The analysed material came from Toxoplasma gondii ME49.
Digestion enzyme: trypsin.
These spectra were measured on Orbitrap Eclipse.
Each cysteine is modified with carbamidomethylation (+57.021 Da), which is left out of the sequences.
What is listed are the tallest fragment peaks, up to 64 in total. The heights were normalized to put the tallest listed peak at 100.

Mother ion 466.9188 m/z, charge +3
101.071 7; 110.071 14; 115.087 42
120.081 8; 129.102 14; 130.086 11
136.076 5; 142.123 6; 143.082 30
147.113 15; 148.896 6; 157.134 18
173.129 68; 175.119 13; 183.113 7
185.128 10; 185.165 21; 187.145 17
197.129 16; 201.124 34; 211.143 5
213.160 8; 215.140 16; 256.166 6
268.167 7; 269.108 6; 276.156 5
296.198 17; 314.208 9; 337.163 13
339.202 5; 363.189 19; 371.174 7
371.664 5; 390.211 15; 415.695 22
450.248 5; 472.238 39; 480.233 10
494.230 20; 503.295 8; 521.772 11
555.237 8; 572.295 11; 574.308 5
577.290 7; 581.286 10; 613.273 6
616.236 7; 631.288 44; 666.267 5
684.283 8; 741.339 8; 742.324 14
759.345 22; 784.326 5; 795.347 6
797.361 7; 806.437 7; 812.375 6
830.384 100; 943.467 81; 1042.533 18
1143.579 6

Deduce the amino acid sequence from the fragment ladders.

The 3+ precursor ion, m/z 466.9188, has neutral mass 1397.735 Da.

y ladder, starting at 19.018 for water plus a proton, read from the C-terminus:
y1 147.113: +128.095 = K
y2 276.156: +129.043 = E
y3 363.189: +87.033 = S
y4 494.230: +131.041 = M
y5 631.288: +137.058 = H
y6 759.345: +128.057 = Q
y7 830.384: +71.039 = A
y8 943.467: +113.083 = L/I
y9 1042.533: +99.066 = V
y10 1143.579: +101.046 = T
Whole peptide (MH+) minus the last y ion: 255.16 = tentatively R + V, order unknown

b series | from N-terminus | start H+ (1.007):
b2 143.082: +142.075 = maybe A + A
b3 256.166: +113.084 = L/I

These steps get as far as [142.075 Da]LTVLAQHMSEK, leaving the gaps open. Any L could be I.

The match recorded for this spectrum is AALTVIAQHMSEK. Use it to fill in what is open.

The gap of 142.075 is AA, calculated 142.074.
Calculated mass 1397.734 Da; observed 1397.735 Da.

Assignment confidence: 99%
Ion assignments: 830.384 is y7; 943.467 is y8; 173.129 is int(TV-CO); 631.288 is y5; 115.087 is a2; 472.238 is y8^2; 201.124 is int(TV); 143.082 is b2; 759.345 is y6; 415.695 is y7^2; 185.165 is int(VI-CO); 494.230 is y4; 363.189 is y3; 1042.533 is y9; 157.134 is int(AL-CO); 296.198 is int(LTV-H2O); 187.145 is int(LT-CO); 197.129 is int(LT-H2O); 215.140 is int(LT); 147.113 is y1; 110.071 is Imm-H; 742.324 is y6-NH3; 129.102 is y1-H2O; 337.163 is int(AQH); 521.772 is y9^2; 572.295 is y10^2; 130.086 is y1-NH3; 185.128 is int(AL); 314.208 is int(LTV); 741.339 is y6-H2O; 213.160 is int(VI); 371.174 is y6-H2O^2; 183.113 is int(TV-H2O); 101.071 is Imm-Q; 1143.579 is y10; 613.273 is y5-H2O; 812.375 is y7-H2O; 269.108 is int(HM); 256.166 is b3; 371.664 is y6-NH3^2; 276.156 is y2; 450.248 is int(IAQH); 339.202 is b4-H2O
Another precursor seems to contribute: SFDHEPALLGSAR (3+, m/z 467.24): 175.119 is y1; 390.211 is y4; 503.295 is y5; 616.236 is b5; 784.326 is b7